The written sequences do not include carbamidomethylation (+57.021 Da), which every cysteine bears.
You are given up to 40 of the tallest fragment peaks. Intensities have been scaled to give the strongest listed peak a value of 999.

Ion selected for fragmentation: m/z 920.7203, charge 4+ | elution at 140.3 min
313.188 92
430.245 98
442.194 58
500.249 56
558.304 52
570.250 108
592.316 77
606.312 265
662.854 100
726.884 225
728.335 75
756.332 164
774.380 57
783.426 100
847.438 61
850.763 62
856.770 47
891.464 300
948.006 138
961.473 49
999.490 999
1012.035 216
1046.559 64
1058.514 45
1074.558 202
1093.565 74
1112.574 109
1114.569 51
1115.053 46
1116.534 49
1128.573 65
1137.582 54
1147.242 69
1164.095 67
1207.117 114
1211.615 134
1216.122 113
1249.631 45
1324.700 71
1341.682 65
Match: LQAVDDRYIHLQLTDIQYSASHIPQSEQWPK
Reliability: very strong
Modifications: none
Chemical formula: C165H251N45O51
Monoisotopic mass: 3678.8431 Da
Mass error: +2.5 ppm
Bond coverage: 17 of 30
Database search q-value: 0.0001
Source protein: Vitellogenin-5 (vit-5, P06125)
Order taken from the database: L1-A3, V4-Y8, T14-D15, S19-S21, P24-Q25, S26-E27, W29-K31
Fragment annotation: b3 = 313.188, y3 = 430.245, internal PQSE = 442.194, y8(2+) = 500.249, y4 = 558.304, internal PQSEQ = 570.250, b10(2+) = 606.312, b11(2+) = 662.854, b12(2+) = 726.884, internal PQSEQW = 756.332, y6 = 774.380, b13(2+) = 783.426, b22(3+) = 856.770, b15(2+) = 891.464, b16(2+) = 948.006, b8 = 961.473, y8 = 999.490, b17(2+) = 1012.035, a9 = 1046.559, b9 = 1074.558, b18(2+) = 1093.565, y9 = 1112.574, b19-NH3(2+) = 1128.573, b20-NH3(2+) = 1164.095, b21-H2O(2+) = 1207.117, b10 = 1211.615, b21(2+) = 1216.122, y10 = 1249.631, b11 = 1324.700

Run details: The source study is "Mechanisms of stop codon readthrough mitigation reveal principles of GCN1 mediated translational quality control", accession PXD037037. Species listed for the study: Caenorhabditis elegans and Homo sapiens. The sample was digested using trypsin. Spectra were recorded on Q Exactive HF using HCD fragmentation.